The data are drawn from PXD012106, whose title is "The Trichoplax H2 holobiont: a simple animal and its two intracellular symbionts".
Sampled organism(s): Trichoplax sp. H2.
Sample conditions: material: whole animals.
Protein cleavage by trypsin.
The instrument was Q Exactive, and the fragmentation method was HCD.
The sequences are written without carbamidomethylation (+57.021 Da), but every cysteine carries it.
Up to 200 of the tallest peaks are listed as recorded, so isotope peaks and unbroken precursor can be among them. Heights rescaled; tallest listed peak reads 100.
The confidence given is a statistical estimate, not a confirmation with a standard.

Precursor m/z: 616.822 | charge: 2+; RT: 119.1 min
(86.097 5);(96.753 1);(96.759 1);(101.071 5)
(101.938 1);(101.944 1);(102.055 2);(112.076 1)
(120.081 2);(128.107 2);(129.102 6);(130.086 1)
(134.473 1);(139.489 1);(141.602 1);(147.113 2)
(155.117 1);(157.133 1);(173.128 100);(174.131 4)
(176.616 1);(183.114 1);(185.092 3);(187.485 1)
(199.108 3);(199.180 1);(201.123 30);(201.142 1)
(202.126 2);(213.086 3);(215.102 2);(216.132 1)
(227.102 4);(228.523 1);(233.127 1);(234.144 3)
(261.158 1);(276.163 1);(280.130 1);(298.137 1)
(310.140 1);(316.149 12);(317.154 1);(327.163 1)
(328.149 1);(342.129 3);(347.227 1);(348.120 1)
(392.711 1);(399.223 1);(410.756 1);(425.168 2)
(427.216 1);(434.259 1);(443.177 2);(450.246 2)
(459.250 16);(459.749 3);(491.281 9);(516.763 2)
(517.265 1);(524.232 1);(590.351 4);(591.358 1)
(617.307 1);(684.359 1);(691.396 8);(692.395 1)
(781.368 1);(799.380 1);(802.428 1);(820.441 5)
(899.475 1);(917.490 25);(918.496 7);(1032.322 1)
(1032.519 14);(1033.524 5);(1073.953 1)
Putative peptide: TVDPETVGSLSK
Posterior probability: 99%
Next best: nothing close
Chemical formula: C52H89N13O21; Bonds covered: 10 of 11; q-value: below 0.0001; Source protein: Guanine nucleotide-binding protein subunit alpha (TRIADDRAFT_64258, B3S7R3); Residues: 109-120; Measured neutral mass: 1231.629 Da; Stretches of unproven order: T1-V2
Fragment matches: 86.097 immonium L/I | 102.055 immonium E | 129.102 y1-H2O | 130.086 y1-NH3 | 147.113 y1 | 173.128 a2 | 174.131 a2 isotope | 183.114 b2-H2O | 185.092 int(DP-CO) | 199.108 int(PE-CO) | 201.123 b2 | 202.126 b2 isotope | 213.086 int(DP) | 215.102 int(VD) | 216.132 y2-H2O | 227.102 int(PE) | 234.144 y2 | 298.137 b3-H2O | 310.140 int(PET-H2O) | 316.149 b3 | 317.154 b3 isotope | 328.149 int(PET) | 342.129 int(DPE) | 347.227 y3 | 427.216 int(PETV) | 434.259 y4 | 443.177 int(DPET) | 450.246 y9-H2O++ | 459.250 y9++ | 459.749 y9++ isotope | 491.281 y5 | 516.763 y10++ | 517.265 y10++ isotope | 524.232 b5-H2O | 590.351 y6 | 591.358 y6 isotope | 691.396 y7 | 692.395 y7 isotope | 781.368 b8-H2O | 799.380 b8 | 802.428 y8-H2O | 820.441 y8 | 899.475 y9-H2O | 917.490 y9 | 918.496 y9 isotope | 1032.519 y10 | 1033.524 y10 isotope